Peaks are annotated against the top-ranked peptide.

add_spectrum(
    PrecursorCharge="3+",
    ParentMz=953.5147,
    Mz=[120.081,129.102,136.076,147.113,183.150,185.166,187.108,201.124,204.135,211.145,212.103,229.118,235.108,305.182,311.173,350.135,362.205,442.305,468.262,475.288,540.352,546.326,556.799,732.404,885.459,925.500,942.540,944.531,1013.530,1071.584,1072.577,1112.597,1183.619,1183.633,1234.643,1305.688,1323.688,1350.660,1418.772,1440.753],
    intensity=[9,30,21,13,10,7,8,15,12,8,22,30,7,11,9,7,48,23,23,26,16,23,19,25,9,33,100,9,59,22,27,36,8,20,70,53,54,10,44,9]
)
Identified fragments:
- 147.113: y1 +K
- 204.135: y2 +G
- 305.182: y3 +T
- 362.205: y4 +G
- 475.288: y5 +I
- 546.326: y6 +A
- 732.404: y7 +W
- 942.540: y9 +PI
- 1071.584: y10 +E
- 1234.643: y11 +Y
- 1305.688: y12 +A
- 1418.772: y13 +I
- 540.352: b6
- 885.459: b9 +SEE
- 1013.530: b10 +Q
- 1112.597: b11 +V
- 556.799: b11^2+
- 1183.633: b12 +A
- 1440.753: b15 +ASV
- 129.102: y1-18
- 187.108: y2-17
- 1323.688: b14-18
- 1183.619: b23-18^2+
- 183.150: PI-28 internal
- 201.124: LS internal
- 211.145: PI internal
- 235.108: AY internal
- 468.262: PIWA internal
- 136.076: imm(Y)
Likeliest peptide: KGLAGLSEEQVAASVIAYEPIWAIGTGK
Assignment confidence: high
Runners-up: -
Formula: C130H208N32O40 | Monoisotopic mass: 2857.5226 Da | Backbone bonds with an ion: 17 of 27 | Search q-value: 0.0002 | Protein's organism: Bacillus subtilis | Neutral mass: 2857.522 Da | Order taken from the database: K1-L6, S7-E9, A13-V15, P20-I21

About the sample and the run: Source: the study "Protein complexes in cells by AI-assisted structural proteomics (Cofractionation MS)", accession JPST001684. Source organism: Bacillus subtilis subsp. subtilis str. 168. Experimental condition: strain: 168. Cleaved with trypsin. Analysis was carried out on Q Exactive.